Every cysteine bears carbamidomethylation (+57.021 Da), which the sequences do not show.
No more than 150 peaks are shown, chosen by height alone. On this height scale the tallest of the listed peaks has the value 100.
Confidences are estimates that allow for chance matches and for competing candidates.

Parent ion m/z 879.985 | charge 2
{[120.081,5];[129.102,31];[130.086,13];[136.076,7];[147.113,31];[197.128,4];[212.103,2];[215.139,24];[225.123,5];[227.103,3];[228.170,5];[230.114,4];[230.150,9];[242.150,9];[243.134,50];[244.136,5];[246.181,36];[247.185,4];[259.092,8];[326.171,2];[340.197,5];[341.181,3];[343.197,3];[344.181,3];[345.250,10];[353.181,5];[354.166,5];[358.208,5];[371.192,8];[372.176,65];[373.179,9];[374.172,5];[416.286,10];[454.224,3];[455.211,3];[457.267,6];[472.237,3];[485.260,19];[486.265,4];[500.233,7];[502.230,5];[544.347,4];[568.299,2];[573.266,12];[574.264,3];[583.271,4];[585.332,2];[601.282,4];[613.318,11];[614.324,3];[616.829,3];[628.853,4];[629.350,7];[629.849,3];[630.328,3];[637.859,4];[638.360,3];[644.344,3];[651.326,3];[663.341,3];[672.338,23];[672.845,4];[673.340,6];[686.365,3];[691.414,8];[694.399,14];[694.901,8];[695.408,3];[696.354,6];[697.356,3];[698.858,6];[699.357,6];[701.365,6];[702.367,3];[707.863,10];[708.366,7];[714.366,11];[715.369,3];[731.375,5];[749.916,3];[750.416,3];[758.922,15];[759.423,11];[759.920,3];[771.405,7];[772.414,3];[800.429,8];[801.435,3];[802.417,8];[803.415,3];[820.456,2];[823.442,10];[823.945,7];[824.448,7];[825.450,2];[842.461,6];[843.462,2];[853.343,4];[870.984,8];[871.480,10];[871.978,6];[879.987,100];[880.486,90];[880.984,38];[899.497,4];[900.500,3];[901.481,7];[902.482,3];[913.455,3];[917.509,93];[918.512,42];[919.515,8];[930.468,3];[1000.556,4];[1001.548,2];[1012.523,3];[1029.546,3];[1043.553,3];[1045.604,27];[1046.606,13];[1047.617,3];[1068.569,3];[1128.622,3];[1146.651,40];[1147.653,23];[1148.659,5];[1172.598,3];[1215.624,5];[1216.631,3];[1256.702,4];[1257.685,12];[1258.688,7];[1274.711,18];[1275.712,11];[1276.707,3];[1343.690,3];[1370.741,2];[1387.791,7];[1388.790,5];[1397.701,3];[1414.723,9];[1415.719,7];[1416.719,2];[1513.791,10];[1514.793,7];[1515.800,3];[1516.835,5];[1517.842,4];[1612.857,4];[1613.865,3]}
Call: IEELQTKPEFQAVVK
Confidence in the match: 0.99
Formula: C80H131N19O25
Monoisotopic mass: 1757.9564 Da
Backbone bonds with an ion: 14 of 14
Protein: Apolipoprotein A-II (apoa2, A0A8P4KSP4)
Position in protein: 75-89
Precursor neutral mass: 1757.955 Da
Residues whose order the peaks leave open: none
Fragment ions: 120.081: immonium F, 129.102: y1-18, 130.086: y1-17, 147.113: y1, 212.103: int(QT-18), 215.139: a2, 225.123: b2-18, 227.103: int(PE), 228.170: y2-18, 230.114: int(QT), 230.150: int(TK), 242.150: int(LQ), 243.134: b2, 244.136: b2 13C, 246.181: y2, 247.185: y2 13C, 259.092: int(EE), 340.197: int(QTK-18), 343.197: int(LQT), 344.181: a3, 345.250: y3, 353.181: int(ELQ-18), 354.166: b3-18, 358.208: int(QTK), 371.192: int(ELQ), 372.176: b3, 373.179: b3 13C, 374.172: int(PEF), 416.286: y4, 457.267: a4, 472.237: int(ELQT), 485.260: b4, 486.265: b4 13C, 500.233: int(EELQ), 502.230: int(PEFQ), 544.347: y5, 573.266: int(PEFQA), 574.264: int(PEFQA) 13C, 613.318: b5, 614.324: b5 13C, 628.853: y11-18^2+, 629.350: y11-17^2+, 629.849: y11-17^2+ 13C, 637.859: y11^2+, 638.360: y11^2+ 13C, 663.341: b11-18^2+, 672.338: int(PEFQAV), 673.340: int(PEFQAV) 13C, 691.414: y6, 694.399: y12^2+, 694.901: y12^2+ 13C, 695.408: y12^2+ 13C2, 696.354: b6-18, 697.356: b6-18 13C, 698.858: b12-18^2+, 699.357: b12-18^2+ 13C, 707.863: b12^2+, 708.366: b12^2+ 13C, 714.366: b6, 715.369: b6 13C, 749.916: y13-18^2+, 750.416: y13-17^2+, 758.922: y13^2+, 759.423: y13^2+ 13C, 759.920: y13^2+ 13C2, 820.456: y7, 823.442: y14^2+, 823.945: y14^2+ 13C, 824.448: y14^2+ 13C2, 842.461: b7, 843.462: b7 13C, 870.984: precursor-18^2+, 871.480: precursor-17^2+, 871.978: precursor-17^2+ 13C, 879.987: precursor^2+, 880.486: precursor^2+ 13C, 880.984: precursor^2+ 13C2, 899.497: y8-18, 900.500: y8-18 13C, 917.509: y8, 918.512: y8 13C, 919.515: y8 13C2, 1045.604: y9, 1046.606: y9 13C, 1047.617: y9 13C2, 1146.651: y10, 1147.653: y10 13C, 1148.659: y10 13C2, 1215.624: b10, 1216.631: b10 13C, 1256.702: y11-18, 1257.685: y11-17, 1258.688: y11-17 13C, 1274.711: y11, 1275.712: y11 13C, 1276.707: y11 13C2, 1343.690: b11, 1387.791: y12, 1388.790: y12 13C, 1397.701: b12-17, 1414.723: b12, 1415.719: b12 13C, 1416.719: b12 13C2, 1513.791: b13, 1514.793: b13 13C, 1515.800: b13 13C2, 1516.835: y13, 1517.842: y13 13C, 1612.857: b14, 1613.865: b14 13C

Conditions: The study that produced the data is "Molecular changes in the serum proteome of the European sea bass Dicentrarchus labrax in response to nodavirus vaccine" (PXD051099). Sample: Dicentrarchus labrax. Recorded for this sample: material: blood serum. Cleavage enzyme: trypsin. MS instrument: Orbitrap Exploris 480.